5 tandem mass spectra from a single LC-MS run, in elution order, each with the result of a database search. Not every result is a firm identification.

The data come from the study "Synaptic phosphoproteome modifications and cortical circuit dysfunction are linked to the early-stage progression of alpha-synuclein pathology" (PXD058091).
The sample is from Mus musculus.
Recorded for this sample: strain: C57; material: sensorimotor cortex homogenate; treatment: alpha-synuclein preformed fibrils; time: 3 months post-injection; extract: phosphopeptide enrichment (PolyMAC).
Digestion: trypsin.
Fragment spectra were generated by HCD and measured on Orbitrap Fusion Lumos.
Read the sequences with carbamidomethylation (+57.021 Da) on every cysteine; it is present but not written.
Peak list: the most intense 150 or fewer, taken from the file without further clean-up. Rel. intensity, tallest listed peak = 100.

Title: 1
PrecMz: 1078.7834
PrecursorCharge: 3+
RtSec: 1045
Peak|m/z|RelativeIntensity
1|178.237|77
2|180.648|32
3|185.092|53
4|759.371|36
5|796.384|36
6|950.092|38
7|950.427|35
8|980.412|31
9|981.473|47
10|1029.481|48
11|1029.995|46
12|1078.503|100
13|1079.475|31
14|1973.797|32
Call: not identified
Neutral mass: 3233.328 Da

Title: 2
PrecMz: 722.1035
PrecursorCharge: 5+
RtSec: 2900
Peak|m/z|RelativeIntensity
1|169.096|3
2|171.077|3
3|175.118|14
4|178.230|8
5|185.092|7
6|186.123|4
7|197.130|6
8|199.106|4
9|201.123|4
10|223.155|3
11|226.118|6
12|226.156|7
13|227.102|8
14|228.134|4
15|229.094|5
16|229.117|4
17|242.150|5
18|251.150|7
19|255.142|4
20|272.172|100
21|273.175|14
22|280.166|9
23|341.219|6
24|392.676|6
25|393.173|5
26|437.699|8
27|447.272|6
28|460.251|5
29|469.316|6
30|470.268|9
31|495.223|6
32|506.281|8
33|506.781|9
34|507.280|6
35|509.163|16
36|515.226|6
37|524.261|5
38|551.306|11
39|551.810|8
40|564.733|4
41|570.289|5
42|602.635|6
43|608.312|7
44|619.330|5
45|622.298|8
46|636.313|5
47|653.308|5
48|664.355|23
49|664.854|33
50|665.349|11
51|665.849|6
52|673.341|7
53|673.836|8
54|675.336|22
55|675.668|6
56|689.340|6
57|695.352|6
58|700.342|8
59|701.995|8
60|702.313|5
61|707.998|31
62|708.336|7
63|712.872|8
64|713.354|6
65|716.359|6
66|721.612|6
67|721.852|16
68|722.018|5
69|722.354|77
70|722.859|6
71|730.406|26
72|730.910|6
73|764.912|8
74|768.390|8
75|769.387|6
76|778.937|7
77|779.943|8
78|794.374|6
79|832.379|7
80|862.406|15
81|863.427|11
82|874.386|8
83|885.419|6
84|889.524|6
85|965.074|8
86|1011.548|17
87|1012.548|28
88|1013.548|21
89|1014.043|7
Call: KVQIPVSHPDPEPVS[+79.9663]DNEDDSY[+79.9663]DEEVHDPR with an M+2 precursor [less likely]; alternatively KVQIPVSHPDPEPVSDNEDDS[+79.9663]Y[+79.9663]DEEVHDPR with an M+2 precursor [less likely]; alternatively KVQIPVSHPDPEPVS[+79.9663]DNEDDS[+79.9663]YDEEVHDPR with an M+2 precursor [less likely]
From protein: Tight junction protein 1 (Tjp1, P39447) | Organism: Mus musculus | Neutral mass: 3605.481 Da (M+2 peak)
Annotated peaks (top candidate): 175.118 is y1, 226.156 is b4-18^2, 255.142 is y2-17, 272.172 is y2, 273.175 is y2 iso1, 341.219 is VQI internal, 469.316 is b4, 495.223 is EEVH internal, 524.261 is y4, 551.306 is b10^2, 551.810 is b10^2 iso1, 664.355 is b12^2, 664.854 is b12^2 iso1, 712.872 is b13^2, 889.524 is b8

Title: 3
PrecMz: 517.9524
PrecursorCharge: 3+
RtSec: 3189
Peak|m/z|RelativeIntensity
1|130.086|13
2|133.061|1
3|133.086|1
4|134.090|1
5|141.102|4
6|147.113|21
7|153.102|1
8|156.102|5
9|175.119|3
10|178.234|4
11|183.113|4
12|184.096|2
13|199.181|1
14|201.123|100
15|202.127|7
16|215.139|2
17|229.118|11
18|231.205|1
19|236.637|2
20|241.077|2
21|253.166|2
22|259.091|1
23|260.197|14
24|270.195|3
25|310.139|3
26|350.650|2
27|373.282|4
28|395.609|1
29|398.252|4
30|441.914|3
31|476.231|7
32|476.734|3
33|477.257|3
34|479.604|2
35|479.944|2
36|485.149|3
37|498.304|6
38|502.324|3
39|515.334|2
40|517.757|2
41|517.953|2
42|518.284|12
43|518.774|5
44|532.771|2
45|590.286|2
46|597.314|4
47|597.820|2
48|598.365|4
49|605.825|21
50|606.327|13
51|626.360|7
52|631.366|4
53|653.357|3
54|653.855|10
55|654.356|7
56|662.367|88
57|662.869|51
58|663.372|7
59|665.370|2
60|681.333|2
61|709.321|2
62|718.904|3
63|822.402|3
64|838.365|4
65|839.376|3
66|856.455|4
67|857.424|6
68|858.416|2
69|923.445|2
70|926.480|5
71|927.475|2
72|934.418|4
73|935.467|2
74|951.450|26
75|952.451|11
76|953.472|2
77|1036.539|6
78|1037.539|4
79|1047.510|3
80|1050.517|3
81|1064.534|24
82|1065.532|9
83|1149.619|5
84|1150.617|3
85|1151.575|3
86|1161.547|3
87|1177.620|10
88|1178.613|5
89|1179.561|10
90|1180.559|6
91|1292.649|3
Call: DIIRQPS[-18.0106]EEEIIK [about even]; alternatively DIIRQPSE[-18.0106]EEIIK [less likely]
From protein: Astrocytic phosphoprotein PEA-15 (Pea15, Q62048) | Organism: Mus musculus | Neutral mass: 1550.835 Da
Annotated peaks (top candidate): 130.086 is y1-17, 147.113 is y1, 201.123 is a2, 202.127 is a2 iso1, 229.118 is b2, 259.091 is EE internal, 260.197 is y2, 270.195 is IR internal, 373.282 is y3, 398.252 is IRQ internal, 441.914 is y11^3, 498.304 is b4, 502.324 is y4, 517.953 is precursor^3, 590.286 is b10^2, 597.314 is y10-17^2, 597.820 is y10-17^2 iso1, 598.365 is a5, 605.825 is y10^2, 606.327 is y10^2 iso1, 626.360 is b5, 631.366 is y5, 653.357 is y11-18^2, 653.855 is y11-17^2, 654.356 is y11-17^2 iso1, 662.367 is y11^2, 662.869 is y11^2 iso1, 663.372 is y11^2 iso2, 718.904 is y12^2, 926.480 is y8, 1036.539 is y9-18, 1037.539 is y9-18 iso1, 1050.517 is b9, 1151.575 is a10, 1161.547 is b10-18, 1179.561 is b10, 1180.559 is b10 iso1, 1292.649 is b11

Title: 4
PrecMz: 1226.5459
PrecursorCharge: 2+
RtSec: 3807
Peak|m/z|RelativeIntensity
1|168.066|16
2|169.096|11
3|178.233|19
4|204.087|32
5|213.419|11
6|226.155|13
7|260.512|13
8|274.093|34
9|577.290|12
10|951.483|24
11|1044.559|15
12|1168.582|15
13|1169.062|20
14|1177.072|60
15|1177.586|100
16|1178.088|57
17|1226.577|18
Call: DRVS[+79.9663]VGQSCGFNEKQTTSNQK with an M+2 precursor [less likely]; alternatively DRVSVGQS[+79.9663]CGFNEKQTTSNQK with an M+2 precursor [less likely]; alternatively DRVSVGQSCGFNEKQT[+79.9663]TSNQK with an M+2 precursor [less likely]; alternatively DRVSVGQSCGFNEKQTTS[+79.9663]NQK with an M+2 precursor [less likely]
Neutral mass: 2451.077 Da (M+2 peak)
Annotated peaks (top candidate): 577.290 is y5, 1177.586 is y10

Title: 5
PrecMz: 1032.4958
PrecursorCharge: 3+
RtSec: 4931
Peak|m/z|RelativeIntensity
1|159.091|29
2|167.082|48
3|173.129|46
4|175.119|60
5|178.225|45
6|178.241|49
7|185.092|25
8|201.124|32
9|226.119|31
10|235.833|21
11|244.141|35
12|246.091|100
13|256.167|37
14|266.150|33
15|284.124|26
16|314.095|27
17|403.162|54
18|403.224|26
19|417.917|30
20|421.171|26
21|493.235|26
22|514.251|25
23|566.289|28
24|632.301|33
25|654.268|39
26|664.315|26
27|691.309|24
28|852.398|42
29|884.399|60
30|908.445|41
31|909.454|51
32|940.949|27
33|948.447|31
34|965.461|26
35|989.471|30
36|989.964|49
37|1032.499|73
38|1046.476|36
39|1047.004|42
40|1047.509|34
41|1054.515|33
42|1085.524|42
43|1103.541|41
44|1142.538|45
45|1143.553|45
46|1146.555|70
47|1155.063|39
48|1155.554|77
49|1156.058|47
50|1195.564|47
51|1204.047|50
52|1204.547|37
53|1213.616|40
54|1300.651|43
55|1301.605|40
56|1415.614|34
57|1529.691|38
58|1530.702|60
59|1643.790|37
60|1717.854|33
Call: RSS[+79.9663]KDTQYHPTDITGPLNLSDPSVSTVV with an M+1 precursor [less likely]; alternatively RS[+79.9663]SKDTQYHPTDITGPLNLSDPSVSTVV with an M+1 precursor [less likely]; alternatively RSSKDT[+79.9663]QYHPTDITGPLNLSDPSVSTVV with an M+1 precursor [less likely]
Neutral mass: 3094.466 Da (M+1 peak)
Annotated peaks (top candidate): 244.141 is b2, 654.268 is b5, 691.309 is b11^2, 884.399 is b15^2, 948.447 is b8-98, 989.471 is b17^2, 989.964 is b17^2 iso1, 1046.476 is b18^2, 1085.524 is b9-98, 1146.555 is b20^2, 1155.063 is b21-98^2, 1195.564 is b21-17^2, 1204.047 is b21^2, 1204.547 is b21^2 iso1, 1213.616 is y12-17